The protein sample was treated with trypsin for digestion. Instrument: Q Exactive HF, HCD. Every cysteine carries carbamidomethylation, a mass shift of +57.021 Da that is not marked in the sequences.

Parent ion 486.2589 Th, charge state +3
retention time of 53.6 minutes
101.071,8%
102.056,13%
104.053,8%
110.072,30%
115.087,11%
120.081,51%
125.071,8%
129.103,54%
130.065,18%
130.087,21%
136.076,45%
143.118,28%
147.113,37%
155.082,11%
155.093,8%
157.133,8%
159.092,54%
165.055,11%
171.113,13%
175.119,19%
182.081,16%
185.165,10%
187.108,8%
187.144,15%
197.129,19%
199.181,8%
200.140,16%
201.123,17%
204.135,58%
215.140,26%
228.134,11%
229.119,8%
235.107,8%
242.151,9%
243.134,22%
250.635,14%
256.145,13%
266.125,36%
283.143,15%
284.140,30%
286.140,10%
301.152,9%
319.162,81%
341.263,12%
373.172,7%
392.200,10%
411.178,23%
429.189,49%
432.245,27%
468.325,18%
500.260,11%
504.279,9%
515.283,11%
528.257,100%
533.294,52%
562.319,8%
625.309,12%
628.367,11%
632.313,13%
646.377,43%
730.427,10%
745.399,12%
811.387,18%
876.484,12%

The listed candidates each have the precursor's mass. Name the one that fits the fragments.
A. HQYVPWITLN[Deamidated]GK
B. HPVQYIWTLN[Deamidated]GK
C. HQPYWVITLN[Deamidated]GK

A, HQYVPWITLN[Deamidated]GK.

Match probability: 99%
Fragment ions:
m/z 147.113: y1
m/z 204.135: y2
m/z 319.162: y3
m/z 432.245: y4
m/z 533.294: y5
m/z 646.377: y6
m/z 266.125: b2
m/z 429.189: b3
m/z 528.257: b4
m/z 625.309: b5
m/z 811.387: b6
m/z 129.103: y1-H2O
m/z 130.087: y1-NH3
m/z 187.108: y2-NH3
m/z 301.152: y3-H2O
m/z 515.283: y5-H2O
m/z 628.367: y6-H2O
m/z 411.178: b3-H2O
m/z 500.260: a4
m/z 187.144: int(IT-CO)
m/z 197.129: int(VP)
m/z 201.123: int(LN[Deamidated]-CO)
m/z 215.140: int(IT)
m/z 229.119: int(LN[Deamidated])
m/z 256.145: int(PW-CO)
m/z 284.140: int(PW)
m/z 286.140: int(LN[Deamidated]G)
m/z 101.071: imm Q
m/z 110.072: imm H
m/z 136.076: imm Y
m/z 159.092: imm W